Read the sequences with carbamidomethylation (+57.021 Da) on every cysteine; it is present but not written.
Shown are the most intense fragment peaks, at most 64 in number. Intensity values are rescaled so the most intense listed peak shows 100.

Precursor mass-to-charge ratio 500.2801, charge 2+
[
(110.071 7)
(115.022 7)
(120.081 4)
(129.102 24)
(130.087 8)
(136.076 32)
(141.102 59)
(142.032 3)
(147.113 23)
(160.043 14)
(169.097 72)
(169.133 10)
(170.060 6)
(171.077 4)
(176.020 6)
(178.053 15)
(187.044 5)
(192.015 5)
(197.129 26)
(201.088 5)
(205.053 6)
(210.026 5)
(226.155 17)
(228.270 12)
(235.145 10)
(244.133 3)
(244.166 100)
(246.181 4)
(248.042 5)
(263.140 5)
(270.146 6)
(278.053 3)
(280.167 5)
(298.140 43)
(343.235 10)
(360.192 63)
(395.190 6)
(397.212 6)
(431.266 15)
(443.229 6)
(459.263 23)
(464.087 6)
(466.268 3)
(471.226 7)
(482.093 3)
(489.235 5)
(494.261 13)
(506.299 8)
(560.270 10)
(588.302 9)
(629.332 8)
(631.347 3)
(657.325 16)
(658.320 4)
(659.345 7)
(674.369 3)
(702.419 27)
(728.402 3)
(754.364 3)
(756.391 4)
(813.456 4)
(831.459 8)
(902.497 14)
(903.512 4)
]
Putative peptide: PAEPVYVPK
Assignment confidence: high, 99%
Mods: none | Elemental formula: C48H74N10O13 | Theoretical neutral mass: 998.5437 Da | Mass error: +2.0 ppm | Matched intensity: 76% | Bonds covered: 8 of 8 | Neutral mass: 998.546 Da
Interpreted peaks:
[
(110.071 7) ?
(115.022 7) ?
(120.081 4) ?
(129.102 24) y1-18
(130.087 8) y1-17
(136.076 32) imm(Y)
(141.102 59) a2
(142.032 3) ?
(147.113 23) y1
(160.043 14) ?
(169.097 72) b2
(169.133 10) internal PV-28
(170.060 6) ?
(171.077 4) ?
(176.020 6) ?
(178.053 15) ?
(187.044 5) ?
(192.015 5) ?
(197.129 26) internal PV
(201.088 5) internal AE
(205.053 6) ?
(210.026 5) ?
(226.155 17) y2-18
(228.270 12) ?
(235.145 10) internal VY-28
(244.133 3) ?
(244.166 100) y2
(246.181 4) ?
(248.042 5) ?
(263.140 5) internal VY
(270.146 6) a3
(278.053 3) ?
(280.167 5) ?
(298.140 43) b3
(343.235 10) y3
(360.192 63) internal PVY
(395.190 6) b4
(397.212 6) ?
(431.266 15) ?
(443.229 6) ?
(459.263 23) internal PVYV
(464.087 6) ?
(466.268 3) a5
(471.226 7) ?
(482.093 3) ?
(489.235 5) internal EPVY
(494.261 13) b5
(506.299 8) y4
(560.270 10) ?
(588.302 9) ?
(629.332 8) a6
(631.347 3) ?
(657.325 16) b6
(658.320 4) ?
(659.345 7) ?
(674.369 3) ?
(702.419 27) y6
(728.402 3) a7
(754.364 3) ?
(756.391 4) b7
(813.456 4) y7-18
(831.459 8) y7
(902.497 14) y8
(903.512 4) ?
]

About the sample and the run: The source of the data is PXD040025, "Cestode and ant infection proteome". In terms of species, the sample is from Temnothorax nylanderi. The study asks how the cestode Anomotaenia brevis changes its ant intermediate host Temnothorax nylanderi, which lives longer and changes behaviour and colour when infected. Haemolymph proteomes of infected ants and uninfected ants were compared to find parasite-secreted proteins and shifts in host proteins. The sample was digested using trypsin. Peptides were fragmented with HCD and the spectra were recorded on Q Exactive HF.